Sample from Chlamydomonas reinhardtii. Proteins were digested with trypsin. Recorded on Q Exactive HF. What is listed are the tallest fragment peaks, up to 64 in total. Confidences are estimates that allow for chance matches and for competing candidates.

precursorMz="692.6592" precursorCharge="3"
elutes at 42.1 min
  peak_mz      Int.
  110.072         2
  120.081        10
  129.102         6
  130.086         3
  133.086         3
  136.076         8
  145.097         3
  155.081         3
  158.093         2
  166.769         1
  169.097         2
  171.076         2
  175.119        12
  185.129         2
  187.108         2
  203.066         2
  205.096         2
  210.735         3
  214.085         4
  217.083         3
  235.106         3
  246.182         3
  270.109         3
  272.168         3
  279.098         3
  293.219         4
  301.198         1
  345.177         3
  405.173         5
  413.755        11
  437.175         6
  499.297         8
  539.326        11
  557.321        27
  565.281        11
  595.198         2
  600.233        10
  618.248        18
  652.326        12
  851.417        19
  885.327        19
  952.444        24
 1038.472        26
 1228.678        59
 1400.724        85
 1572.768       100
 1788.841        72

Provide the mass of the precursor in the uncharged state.
Taking the proton mass 1.00728 off the m/z and then multiplying by 3 gives 2074.956 Da.

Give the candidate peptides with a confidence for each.
ATDSEGDGDLSSDRIPWVR (99%)

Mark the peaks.
mz,ion
1572.768,y14
1400.724,y12
1788.841,y16
1228.678,y10
557.321,y4
952.444,y17^2
851.417,y15^2
175.119,y1
413.755,y6^2
155.081,b2-18
270.109,b3-18
145.097,a2
217.083,int TD
158.093,y1-17
203.066,int DS